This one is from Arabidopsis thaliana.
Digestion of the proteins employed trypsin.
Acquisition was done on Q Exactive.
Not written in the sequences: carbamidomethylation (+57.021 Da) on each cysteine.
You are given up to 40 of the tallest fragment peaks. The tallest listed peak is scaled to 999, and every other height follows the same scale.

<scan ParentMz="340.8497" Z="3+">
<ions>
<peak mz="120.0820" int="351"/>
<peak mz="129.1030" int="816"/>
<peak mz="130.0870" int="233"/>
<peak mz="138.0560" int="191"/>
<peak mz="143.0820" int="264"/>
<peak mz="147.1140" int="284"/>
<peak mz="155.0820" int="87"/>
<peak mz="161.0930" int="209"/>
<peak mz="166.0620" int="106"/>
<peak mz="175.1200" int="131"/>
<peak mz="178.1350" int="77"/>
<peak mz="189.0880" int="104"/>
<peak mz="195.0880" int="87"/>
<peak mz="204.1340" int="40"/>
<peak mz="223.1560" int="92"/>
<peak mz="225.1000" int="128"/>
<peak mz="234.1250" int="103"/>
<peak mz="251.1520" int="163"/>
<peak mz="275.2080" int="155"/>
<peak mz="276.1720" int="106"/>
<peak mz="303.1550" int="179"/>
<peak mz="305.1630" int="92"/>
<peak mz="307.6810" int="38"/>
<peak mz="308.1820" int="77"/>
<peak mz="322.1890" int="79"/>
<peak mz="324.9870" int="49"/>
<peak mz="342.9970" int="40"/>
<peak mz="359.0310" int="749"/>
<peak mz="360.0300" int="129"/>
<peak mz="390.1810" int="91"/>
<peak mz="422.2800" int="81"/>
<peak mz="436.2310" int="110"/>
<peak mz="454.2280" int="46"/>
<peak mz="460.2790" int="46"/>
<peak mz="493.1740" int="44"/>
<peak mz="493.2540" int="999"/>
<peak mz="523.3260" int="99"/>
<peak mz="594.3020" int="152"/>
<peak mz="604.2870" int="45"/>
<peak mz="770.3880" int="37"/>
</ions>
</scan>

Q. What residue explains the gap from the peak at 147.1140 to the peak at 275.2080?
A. The residue mass of lysine (K) is 128.0950, which matches the gap of 128.0940.

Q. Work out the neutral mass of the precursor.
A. 1019.527 Da, where the mass equals 3 times (m/z − 1.00728).

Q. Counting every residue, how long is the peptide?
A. Peptide length = 8 residues.

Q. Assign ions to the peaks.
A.
  129.1030 y1-H2O
  120.0820 immonium F
  147.1140 y1
  130.0870 y1-NH3
  303.1550 y7 3+
  251.1520 b2
  275.2080 y2
  523.3260 y4
  223.1560 a2
  422.2800 y3
  454.2280 y7 2+
  770.3880 y6

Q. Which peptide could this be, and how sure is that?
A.
* LHSCTFKK: 99%